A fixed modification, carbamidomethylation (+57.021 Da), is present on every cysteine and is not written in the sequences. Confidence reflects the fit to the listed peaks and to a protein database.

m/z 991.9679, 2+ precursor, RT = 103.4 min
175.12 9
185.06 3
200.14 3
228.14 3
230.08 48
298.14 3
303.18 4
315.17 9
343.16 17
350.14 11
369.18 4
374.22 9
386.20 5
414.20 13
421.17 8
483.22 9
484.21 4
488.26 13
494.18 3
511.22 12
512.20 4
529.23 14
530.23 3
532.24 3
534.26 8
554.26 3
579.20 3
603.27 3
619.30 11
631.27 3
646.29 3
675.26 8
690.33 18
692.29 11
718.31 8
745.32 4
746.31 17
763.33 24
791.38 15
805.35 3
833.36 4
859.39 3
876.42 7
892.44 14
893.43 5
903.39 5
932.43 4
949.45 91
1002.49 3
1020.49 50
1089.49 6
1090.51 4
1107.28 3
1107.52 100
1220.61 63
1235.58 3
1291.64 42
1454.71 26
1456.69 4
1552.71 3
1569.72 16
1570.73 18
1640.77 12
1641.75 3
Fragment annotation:
- 175.12: y_1
- 303.18: y_2
- 374.22: y_3
- 488.26: y_4
- 619.30: y_5
- 690.33: y_6
- 791.38: y_7
- 892.44: y_8
- 949.45: y_9
- 1020.49: y_10
- 1107.52: y_11
- 554.26: y_11(2+)
- 1220.61: y_12
- 1291.64: y_13
- 1454.71: y_14
- 1569.72: y_15
- 1640.77: y_16
- 230.08: b_2
- 343.16: b_3
- 414.20: b_4
- 529.23: b_5
- 692.29: b_6
- 763.33: b_7
- 876.42: b_8
- 932.43: y_9-NH3
- 1002.49: y_10-H2O
- 1552.71: y_15-NH3
- 511.22: b_5-H2O
- 512.20: b_5-NH3
- 675.26: b_6-NH3
- 745.32: b_7-H2O
- 746.31: b_7-NH3
- 859.39: b_8-NH3
- 315.17: a_3
- 386.20: a_4
- 350.14: ADY internal
- 421.17: ADYA internal
- 1570.73: y_15 iso1
Possible identities: {"NN[Deamidated]IADYALSAGTTAMNAQR": 0.75, "N[Deamidated]NIADYALSAGTTAMNAQR": 0.20}
From protein: Midasin (MDN1, Q9NU22)
Location: 1720-1738
Protein's organism: Homo sapiens
Observed mass: 1981.921 Da

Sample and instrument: Organism: Homo sapiens. Sample conditions: treatment: SP1 motif DNA; method: label-free; digestion: trypsin and LysC. The protease here was trypsin. Fragmentation technique: HCD.